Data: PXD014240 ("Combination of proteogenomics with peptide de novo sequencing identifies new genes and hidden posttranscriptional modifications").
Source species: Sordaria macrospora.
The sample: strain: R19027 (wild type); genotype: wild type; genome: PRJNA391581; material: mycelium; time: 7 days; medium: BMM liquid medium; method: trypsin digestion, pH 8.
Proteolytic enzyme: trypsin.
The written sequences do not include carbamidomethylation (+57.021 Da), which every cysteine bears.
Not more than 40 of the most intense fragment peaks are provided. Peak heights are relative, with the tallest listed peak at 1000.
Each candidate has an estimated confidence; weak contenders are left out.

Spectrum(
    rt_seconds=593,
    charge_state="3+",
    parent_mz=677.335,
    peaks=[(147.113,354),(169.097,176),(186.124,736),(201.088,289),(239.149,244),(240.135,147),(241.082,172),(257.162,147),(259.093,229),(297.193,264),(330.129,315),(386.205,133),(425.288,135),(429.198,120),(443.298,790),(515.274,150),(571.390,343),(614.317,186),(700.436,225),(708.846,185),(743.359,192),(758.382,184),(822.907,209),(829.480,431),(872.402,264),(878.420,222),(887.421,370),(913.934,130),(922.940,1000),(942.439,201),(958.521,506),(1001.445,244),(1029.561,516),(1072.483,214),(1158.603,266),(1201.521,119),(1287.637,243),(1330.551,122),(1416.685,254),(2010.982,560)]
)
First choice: GKAEEVEEEAEEEKPAKK
Probability correct: 99%
Molecular formula: C85H140N22O35
Calculated monoisotopic mass: 2028.9851 Da
Explained intensity: 95%
Backbone bonds with an ion: 14 of 17
Source protein: Nucleolar protein 58 (SMACR_08272, A0A8S8ZKM5)
Taxon: Sordaria macrospora
Fragment matches:
| m/z | ion |
|---|---|
| 922.940 | y16^2 |
| 443.298 | y4 |
| 186.124 | b2 |
| 1029.561 | y9 |
| 958.521 | y8 |
| 829.480 | y7 |
| 887.421 | y15^2 |
| 147.113 | y1 |
| 571.390 | y5 |
| 330.129 | int AEE |
| 201.088 | int AE |
| 1158.603 | y10 |
| 872.402 | b8 |
| 297.193 | int KPA |
| 1416.685 | y12 |
| 1001.445 | b9 |
| 239.149 | b3-18 |
| 1287.637 | y11 |
| 259.093 | int EE |
| 700.436 | y6 |
| 878.420 | y15-18^2 |
| 1072.483 | b10 |
| 822.907 | y14^2 |
| 942.439 | b17^2 |
| 743.359 | b7 |
| 614.317 | b6 |
| 708.846 | y12^2 |
| 758.382 | y13^2 |
| 169.097 | b2-17 |
| 241.082 | int EE-18 |
| 515.274 | y9^2 |
| 257.162 | b3 |
| 240.135 | b3-17 |
| 425.288 | y4-18 |
| 386.205 | b4 |
| 913.934 | y16-18^2 |
| 1330.551 | b12 |
| 429.198 | int AEEV |
| 1201.521 | b11 |